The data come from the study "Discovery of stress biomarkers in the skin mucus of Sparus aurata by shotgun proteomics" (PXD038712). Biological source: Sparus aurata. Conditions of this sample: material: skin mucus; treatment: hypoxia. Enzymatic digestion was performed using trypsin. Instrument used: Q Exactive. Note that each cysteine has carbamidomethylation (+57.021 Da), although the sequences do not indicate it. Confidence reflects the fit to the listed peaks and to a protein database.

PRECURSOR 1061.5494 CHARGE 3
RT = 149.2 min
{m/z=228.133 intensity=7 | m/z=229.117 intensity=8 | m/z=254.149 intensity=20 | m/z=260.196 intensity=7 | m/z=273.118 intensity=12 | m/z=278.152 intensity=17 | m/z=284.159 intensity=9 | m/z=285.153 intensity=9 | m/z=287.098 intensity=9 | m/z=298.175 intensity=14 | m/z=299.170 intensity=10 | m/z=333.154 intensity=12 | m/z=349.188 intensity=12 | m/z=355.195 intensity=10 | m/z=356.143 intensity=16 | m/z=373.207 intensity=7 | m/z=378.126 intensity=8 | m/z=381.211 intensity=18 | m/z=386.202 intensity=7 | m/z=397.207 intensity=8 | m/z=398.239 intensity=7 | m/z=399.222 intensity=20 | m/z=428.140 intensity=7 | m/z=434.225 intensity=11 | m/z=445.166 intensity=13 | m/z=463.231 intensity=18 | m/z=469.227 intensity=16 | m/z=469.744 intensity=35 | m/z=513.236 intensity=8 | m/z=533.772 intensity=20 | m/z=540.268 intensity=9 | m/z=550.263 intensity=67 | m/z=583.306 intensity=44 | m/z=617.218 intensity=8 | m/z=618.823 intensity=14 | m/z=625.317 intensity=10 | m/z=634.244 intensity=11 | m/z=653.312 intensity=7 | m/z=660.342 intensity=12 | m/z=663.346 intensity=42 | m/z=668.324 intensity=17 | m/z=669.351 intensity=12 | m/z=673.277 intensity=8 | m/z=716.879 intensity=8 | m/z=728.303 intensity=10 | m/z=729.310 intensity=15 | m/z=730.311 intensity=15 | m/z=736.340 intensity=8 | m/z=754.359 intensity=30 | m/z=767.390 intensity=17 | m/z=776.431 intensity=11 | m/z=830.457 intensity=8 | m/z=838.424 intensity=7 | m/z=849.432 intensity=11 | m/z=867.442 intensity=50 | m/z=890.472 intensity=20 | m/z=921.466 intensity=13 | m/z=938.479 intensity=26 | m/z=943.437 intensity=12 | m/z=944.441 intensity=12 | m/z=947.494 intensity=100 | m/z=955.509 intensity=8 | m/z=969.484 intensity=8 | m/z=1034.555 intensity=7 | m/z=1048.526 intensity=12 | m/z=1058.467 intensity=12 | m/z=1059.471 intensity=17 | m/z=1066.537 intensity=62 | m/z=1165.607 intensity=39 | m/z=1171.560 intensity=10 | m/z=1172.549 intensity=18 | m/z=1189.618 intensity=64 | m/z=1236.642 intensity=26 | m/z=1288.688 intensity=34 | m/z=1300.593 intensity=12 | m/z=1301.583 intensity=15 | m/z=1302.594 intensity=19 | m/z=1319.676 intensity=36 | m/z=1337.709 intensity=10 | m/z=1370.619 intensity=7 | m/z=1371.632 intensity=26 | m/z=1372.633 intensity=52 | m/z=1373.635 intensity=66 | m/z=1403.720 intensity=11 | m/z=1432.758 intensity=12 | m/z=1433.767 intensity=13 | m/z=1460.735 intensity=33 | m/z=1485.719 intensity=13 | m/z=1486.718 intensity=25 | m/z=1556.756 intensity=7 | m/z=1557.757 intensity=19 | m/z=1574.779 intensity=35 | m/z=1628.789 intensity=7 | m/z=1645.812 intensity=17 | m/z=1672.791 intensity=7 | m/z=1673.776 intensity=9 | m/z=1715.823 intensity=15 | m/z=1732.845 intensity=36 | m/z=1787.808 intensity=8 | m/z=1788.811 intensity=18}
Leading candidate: PVTTPEEIAQVATISANGDVEIGNIISNAMK
Conf.: almost certain
Elemental formula: C136H228N36O49S | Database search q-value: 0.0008
Fragment matches: {"278.152": "y2", "349.188": "y3", "463.231": "y4", "550.263": "y5", "663.346": "y6", "776.431": "y7", "890.472": "y8", "947.494": "y9", "1189.618": "y11", "1288.688": "y12", "1403.720": "y13", "1460.735": "y14", "1574.779": "y15", "1645.812": "y16", "1732.845": "y17", "298.175": "b3", "399.222": "b4", "625.317": "b6", "754.359": "b7", "867.442": "b8", "938.479": "b9", "1066.537": "b10", "1165.607": "b11", "1236.642": "b12", "1556.756": "y15-H2O", "1557.757": "y15-NH3", "1628.789": "y16-NH3", "1715.823": "y17-NH3", "381.211": "b4-H2O", "849.432": "b8-H2O", "1048.526": "b10-H2O", "1319.676": "b13-H2O", "1432.758": "b14-H2O", "228.133": "int(QV)", "229.117": "int(VE)", "273.118": "int(SAN)", "285.153": "int(IGN)", "287.098": "int(NGD)", "299.170": "int(AQV)", "356.143": "int(PEE)", "373.207": "int(ATIS)", "386.202": "int(ISAN)", "398.239": "int(IGNI)", "469.227": "int(PEEI)", "540.268": "int(PEEIA)", "668.324": "int(PEEIAQ)", "1433.767": "b14-H2O isotope"}